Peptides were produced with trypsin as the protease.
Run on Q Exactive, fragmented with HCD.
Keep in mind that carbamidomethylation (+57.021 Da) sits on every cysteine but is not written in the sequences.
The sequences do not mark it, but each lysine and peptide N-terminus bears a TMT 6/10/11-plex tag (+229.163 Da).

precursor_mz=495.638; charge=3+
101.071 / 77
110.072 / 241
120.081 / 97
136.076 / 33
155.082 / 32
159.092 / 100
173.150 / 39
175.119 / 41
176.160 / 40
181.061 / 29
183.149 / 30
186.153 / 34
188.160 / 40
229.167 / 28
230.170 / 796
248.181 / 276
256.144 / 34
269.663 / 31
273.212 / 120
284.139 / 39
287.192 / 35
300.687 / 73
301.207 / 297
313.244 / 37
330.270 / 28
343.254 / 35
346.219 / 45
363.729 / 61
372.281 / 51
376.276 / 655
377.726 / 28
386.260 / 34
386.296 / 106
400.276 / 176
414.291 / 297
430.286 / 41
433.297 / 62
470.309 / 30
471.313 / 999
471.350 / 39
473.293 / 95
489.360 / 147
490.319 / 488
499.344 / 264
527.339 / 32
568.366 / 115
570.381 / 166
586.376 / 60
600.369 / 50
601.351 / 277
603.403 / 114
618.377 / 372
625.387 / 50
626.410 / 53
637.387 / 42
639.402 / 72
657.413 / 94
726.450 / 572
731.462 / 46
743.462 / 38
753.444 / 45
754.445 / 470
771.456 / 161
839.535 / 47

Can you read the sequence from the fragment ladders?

The precursor ion at m/z 495.638 carries charge 3+, so its neutral mass is 1483.892 Da.

y-ion series, C-terminus onward, starting at 19.018 (water plus a proton):
y1 376.276: +357.258 = K(+229.16)
y2 490.319: +114.043 = N
y3 618.377: +128.058 = Q
y4 731.462: +113.085 = L/I
Taking the last y ion from MH+ leaves 753.44 = an open gap

b-ion ladder, read starting at the N-terminus, from a single proton (1.007):
b1 301.207: +300.200 = A with the terminal +229.16
b2 414.291: +113.084 = L/I
b3 471.313: +57.022 = G
b4 568.366: +97.053 = P
b5 754.445: +186.079 = W

The peptide comes out as AIGPWIQNK, calculated mass 1483.892 Da. Caveat: nothing in these steps tells L from I.

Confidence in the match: 99%
Peak labels: imm. Q = 101.071 | int(GP) = 155.082 | imm. W = 159.092 | tag ion = 230.170 | int(PW-CO) = 256.144 | a1 = 273.212 | int(PW) = 284.139 | b1 = 301.207 | y1 = 376.276 | a2 = 386.296 | b2 = 414.291 | b3 = 471.313 | y2-NH3 = 473.293 | y2 = 490.319 | b4 = 568.366 | y3-H2O = 600.369 | y3-NH3 = 601.351 | y3 = 618.377 | a5 = 726.450 | y4 = 731.462 | b5 = 754.445